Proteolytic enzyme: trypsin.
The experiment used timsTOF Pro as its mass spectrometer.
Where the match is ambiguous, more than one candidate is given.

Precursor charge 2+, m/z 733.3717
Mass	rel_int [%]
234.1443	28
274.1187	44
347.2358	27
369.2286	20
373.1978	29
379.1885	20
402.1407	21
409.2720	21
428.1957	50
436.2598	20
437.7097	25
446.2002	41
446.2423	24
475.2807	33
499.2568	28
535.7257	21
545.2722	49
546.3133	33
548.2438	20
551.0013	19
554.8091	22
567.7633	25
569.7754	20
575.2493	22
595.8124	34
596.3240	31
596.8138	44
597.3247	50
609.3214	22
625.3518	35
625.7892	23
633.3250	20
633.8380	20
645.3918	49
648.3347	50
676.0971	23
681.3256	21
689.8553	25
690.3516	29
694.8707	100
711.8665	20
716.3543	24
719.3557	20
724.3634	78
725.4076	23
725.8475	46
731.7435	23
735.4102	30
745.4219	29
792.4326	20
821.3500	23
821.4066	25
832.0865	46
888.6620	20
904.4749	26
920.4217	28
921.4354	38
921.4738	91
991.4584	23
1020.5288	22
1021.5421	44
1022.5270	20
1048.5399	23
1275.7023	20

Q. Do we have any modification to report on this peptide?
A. Yes, the peptide bears oxidation on M7.

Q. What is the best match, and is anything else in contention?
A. SWTAVEM(ox)VAQISK
Match confidence: very strong, 99%

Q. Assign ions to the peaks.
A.
y8 921.4738
parent-H2O++ 724.3634
b4-H2O 428.1957
b5 545.2722
y6 645.3918
b2 274.1187
y11++ 596.8138
b4 446.2002
y4 475.2807
y12++ isotope 690.3516
b8 920.4217
y2 234.1443
y3 347.2358
y12++ 689.8553
b7 821.3500
b9 991.4584
y9 1020.5288
y7 792.4326

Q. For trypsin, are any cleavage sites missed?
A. It has none.